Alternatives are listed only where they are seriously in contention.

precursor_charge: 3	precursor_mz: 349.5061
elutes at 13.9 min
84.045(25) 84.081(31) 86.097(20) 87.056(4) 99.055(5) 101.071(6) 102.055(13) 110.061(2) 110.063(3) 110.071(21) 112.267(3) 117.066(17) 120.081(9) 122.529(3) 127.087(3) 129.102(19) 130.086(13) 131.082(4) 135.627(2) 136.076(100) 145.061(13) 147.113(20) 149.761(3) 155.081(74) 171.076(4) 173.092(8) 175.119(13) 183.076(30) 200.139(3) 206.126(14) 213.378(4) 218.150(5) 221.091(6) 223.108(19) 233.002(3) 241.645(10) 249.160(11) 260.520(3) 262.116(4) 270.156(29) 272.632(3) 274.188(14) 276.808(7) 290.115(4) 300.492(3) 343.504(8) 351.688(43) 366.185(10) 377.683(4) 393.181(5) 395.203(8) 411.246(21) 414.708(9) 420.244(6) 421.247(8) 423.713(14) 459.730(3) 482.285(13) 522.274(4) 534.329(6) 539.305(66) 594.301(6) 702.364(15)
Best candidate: EAGSYGAHVR
Estimated confidence: near certain, 99%
Calculated monoisotopic mass: 1045.4941 Da
Precursor mass error: +2.3 ppm
Matched intensity: 60%
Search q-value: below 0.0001
Stretches of unproven order: E1-A2
What each peak is: imm. E-H2O 84.045; a1 102.055; imm. H 110.071; int GS-CO 117.066; imm. Y 136.076; int GS 145.061; a2 173.092; y1 175.119; b2-H2O 183.076; y3^2 206.126; int YG 221.091; y4^2 241.645; y5^2 270.156; y2 274.188; parent-H2O^3 343.504; y6^2 351.688; y7^2 395.203; y3 411.246; y8-H2O^2 414.708; y8^2 423.713; y4 482.285; y5-NH3 522.274; y5 539.305; y6 702.364

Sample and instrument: The biological source of the sample is Maribacter sp. MAR_2009_72. Experimental condition: strain: MAR_2009_72 (DSM 29384); material: cells; medium: HaHa_100V with 0.3 g/L casamino acids; treatment: galactose; dose: 2 g/L; time: harvest at OD600 0.25. Peptides were generated by digestion with trypsin. Instrument = Q Exactive HF; fragmentation = HCD.